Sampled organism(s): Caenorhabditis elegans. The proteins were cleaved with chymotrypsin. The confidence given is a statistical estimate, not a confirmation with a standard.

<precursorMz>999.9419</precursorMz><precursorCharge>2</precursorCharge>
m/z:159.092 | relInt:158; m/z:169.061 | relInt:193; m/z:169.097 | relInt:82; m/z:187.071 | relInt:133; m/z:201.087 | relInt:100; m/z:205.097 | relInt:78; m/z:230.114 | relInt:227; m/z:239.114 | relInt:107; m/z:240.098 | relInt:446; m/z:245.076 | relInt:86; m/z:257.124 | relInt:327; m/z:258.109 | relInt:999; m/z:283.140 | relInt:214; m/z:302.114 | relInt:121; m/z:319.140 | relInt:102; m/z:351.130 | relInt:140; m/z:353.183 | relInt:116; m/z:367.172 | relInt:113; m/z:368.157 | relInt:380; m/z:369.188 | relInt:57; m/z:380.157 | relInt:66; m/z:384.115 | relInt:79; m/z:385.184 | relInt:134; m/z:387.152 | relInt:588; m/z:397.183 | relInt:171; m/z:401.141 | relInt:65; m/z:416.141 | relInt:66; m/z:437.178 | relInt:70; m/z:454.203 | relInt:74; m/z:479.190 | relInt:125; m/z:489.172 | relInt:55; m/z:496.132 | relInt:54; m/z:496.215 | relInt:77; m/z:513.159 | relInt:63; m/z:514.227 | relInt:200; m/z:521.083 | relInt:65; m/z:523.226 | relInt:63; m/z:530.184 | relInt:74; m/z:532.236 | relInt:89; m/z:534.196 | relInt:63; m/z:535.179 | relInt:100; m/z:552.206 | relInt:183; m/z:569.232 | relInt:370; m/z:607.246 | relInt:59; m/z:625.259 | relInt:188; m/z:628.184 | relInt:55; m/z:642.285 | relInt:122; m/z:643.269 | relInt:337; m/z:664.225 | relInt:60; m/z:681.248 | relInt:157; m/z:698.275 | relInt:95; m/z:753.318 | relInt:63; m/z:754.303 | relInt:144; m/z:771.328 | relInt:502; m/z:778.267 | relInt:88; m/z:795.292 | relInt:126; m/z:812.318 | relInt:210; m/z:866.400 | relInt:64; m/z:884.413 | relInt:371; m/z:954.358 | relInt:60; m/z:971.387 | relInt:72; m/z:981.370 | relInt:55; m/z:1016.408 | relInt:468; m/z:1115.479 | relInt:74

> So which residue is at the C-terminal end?
W, tryptophan.

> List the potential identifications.
(+42.01)-SGAEQQQIVPANNGDENW (prob. 99%)

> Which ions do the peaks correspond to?
159.092 immonium W | 169.061 b2-H2O | 169.097 internal-PA | 187.071 b2 | 201.087 internal-AE | 205.097 y1 | 230.114 a3 | 240.098 b3-H2O | 245.076 internal-DE | 257.124 internal-QQ | 258.109 b3 | 283.140 internal-PAN | 302.114 y2-NH3 | 319.140 y2 | 385.184 internal-QQQ | 387.152 b4 | 397.183 internal-PANN | 401.141 internal-NNGD | 416.141 internal-NGDE | 454.203 internal-PANNG | 514.227 internal-EQQQ | 569.232 internal-PANNGD | 625.259 b6-H2O | 643.269 b6 | 753.318 b7-H2O | 754.303 b7-NH3 | 771.328 b7 | 866.400 b8-H2O | 884.413 b8 | 1016.408 y9 | 1115.479 y10

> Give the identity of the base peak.
The m/z 258.109 peak is b3, meaning the first 3 residues (SGA), charge 1+.

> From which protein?
ATP-dependent RNA helicase cgh-1 (cgh-1, Q95YF3), residues 2 to 19.

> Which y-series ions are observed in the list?
y1, y2, y9 and y10.

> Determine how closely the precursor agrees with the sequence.
Theoretical m/z 999.9430; mass error -1.1 ppm.